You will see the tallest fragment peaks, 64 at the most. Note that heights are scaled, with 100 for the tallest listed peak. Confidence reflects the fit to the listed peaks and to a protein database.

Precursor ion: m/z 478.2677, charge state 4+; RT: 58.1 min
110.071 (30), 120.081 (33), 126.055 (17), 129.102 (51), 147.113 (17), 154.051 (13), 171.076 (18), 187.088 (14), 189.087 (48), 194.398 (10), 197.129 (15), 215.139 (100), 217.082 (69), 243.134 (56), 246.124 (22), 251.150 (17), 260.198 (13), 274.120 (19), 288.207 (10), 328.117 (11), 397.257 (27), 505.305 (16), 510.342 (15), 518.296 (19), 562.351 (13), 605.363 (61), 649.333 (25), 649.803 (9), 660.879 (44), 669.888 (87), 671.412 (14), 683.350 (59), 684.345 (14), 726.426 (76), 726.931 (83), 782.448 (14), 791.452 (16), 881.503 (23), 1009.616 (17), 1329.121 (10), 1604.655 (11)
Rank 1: LESEIESLKEELIHLK, 99%
Modified residues: none
Monoisotopic mass: 1909.0408 Da
Precursor error: +0.5 ppm
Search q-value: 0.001
Precursor neutral mass: 1909.042 Da
Assigned peaks: 110.071 [immonium H], 129.102 [y1-H2O], 147.113 [y1], 189.087 [internal ES-CO], 215.139 [a2], 217.082 [internal ES], 243.134 [b2], 251.150 [internal IH], 260.198 [y2], 397.257 [y3], 505.305 [y8²⁺], 510.342 [y4], 605.363 [y10²⁺], 660.879 [y11-H2O²⁺], 669.888 [y11²⁺], 726.426 [y12²⁺], 726.931 [y12²⁺ isotope], 782.448 [y13-NH3²⁺], 881.503 [y7], 1009.616 [y8]

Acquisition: The sample comes from Scophthalmus maximus. Sample details: material: liver lipid droplets; time: 48 hours post-injection; treatment: PBS injection (control). enzyme=trypsin. Tandem mass spectra were obtained on Q Exactive HF by means of HCD fragmentation.